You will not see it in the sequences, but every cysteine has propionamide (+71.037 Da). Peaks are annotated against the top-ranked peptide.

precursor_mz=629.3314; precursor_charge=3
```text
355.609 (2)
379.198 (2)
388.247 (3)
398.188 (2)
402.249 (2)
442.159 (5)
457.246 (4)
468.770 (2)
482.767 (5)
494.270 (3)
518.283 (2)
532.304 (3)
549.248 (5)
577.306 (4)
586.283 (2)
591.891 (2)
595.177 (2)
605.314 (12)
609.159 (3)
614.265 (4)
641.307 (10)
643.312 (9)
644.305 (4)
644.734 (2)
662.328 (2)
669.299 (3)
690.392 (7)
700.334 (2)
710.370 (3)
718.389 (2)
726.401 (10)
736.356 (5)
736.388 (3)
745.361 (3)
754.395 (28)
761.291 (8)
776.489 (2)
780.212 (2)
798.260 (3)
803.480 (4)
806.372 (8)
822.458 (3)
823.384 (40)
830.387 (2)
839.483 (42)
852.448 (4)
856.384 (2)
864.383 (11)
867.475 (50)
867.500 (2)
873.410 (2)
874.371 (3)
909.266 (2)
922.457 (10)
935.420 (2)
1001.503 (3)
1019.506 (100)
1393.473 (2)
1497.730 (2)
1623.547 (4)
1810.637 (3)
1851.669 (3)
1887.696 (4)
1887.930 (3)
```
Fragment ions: y4 518.283, y5 +S 605.314, y6 +M 736.356, y7 +S 823.384, y8 +V 922.457, y9 +P 1019.506, b4 494.270, b5 +M[+15.9949] 641.307, b6 +L 754.395, b7 +I 867.475, b8 2+ +P 482.767, b9 2+ +V 532.304, b13 1497.730, y9-H2O 1001.503, b5-CH4SO 577.306, b6-CH4SO 690.392, b6-H2O 736.388, b7-CH4SO 803.480, a6 726.401, a7 839.483, internal-HM[+15.9949]L 398.188
Potential peptides:
1. LKDHM[+15.9949]LIPVSMSELEK (almost certain, 99%)
Calculated monoisotopic mass: 1884.9689 Da
Explained intensity: 70%
Protein's organism: Homo sapiens
Residues the ladder does not order: L1-H4, L14-K16

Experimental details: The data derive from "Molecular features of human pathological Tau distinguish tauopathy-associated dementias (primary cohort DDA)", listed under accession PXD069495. The sample was prepared from Homo sapiens. Sample details: material: cerebral cortex; clinical group: chronic traumatic encephalopathy; extract: sarkosyl-insoluble fraction. Digest: trypsin. Instrument | timsTOF Pro.